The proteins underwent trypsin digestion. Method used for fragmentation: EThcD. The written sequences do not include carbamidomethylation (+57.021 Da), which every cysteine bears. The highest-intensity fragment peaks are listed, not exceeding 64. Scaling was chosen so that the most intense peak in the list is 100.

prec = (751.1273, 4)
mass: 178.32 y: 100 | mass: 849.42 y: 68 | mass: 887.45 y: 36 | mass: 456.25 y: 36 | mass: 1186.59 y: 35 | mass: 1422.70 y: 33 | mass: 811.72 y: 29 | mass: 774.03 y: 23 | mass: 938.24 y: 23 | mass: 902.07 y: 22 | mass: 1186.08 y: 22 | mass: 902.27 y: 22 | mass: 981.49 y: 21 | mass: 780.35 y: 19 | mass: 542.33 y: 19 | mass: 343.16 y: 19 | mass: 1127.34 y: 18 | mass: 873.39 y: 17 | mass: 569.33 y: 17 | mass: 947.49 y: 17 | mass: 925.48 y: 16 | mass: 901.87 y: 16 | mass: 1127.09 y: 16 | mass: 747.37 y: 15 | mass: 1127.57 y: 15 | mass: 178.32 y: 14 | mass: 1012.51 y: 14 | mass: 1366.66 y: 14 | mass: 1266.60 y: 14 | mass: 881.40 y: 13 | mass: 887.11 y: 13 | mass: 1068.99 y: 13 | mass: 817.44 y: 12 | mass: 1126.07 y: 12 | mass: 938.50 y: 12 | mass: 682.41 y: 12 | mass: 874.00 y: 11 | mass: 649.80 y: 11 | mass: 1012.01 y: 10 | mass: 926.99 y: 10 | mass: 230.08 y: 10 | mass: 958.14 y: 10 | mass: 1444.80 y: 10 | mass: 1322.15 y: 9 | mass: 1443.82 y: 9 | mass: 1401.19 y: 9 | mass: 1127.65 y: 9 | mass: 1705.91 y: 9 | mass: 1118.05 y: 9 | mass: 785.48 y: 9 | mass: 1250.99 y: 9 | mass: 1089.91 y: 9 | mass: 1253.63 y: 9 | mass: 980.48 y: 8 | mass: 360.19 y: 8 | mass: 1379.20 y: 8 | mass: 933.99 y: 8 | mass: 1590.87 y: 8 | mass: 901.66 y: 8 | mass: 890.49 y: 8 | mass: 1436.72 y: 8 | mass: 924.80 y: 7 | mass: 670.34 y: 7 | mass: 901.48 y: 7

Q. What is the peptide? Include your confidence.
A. NDLLIIPAGVPHWFDMGENPHCVTLR, 99%

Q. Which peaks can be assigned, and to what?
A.
- y(14)^2, 881.40
- y(20)^3, 774.03
- y(21)^3, 811.72
- y(22)^3, 849.42
- y(23)^3, 887.11
- y(24)^3, 924.80
- z(8), 980.48
- z(13)^2, 780.35
- z(14)^2, 873.39
- z(23)^2, 1322.15
- b(2), 230.08
- b(3), 343.16
- b(4), 456.25
- b(5), 569.33
- b(6), 682.41
- c(3), 360.19
- c(13), 1443.82
- c(14), 1590.87
- c(15), 1705.91
- c(17)^2, 947.49
- c(18)^2, 1012.01
- c(21)^2, 1186.08
- c(25)^2, 1422.70
- z(8)+H, 981.49
- b(9)-NH3, 890.49
- y(23)^3 M+1, 887.45
- c(18)^2 M+1, 1012.51
- c(21)^2 M+1, 1186.59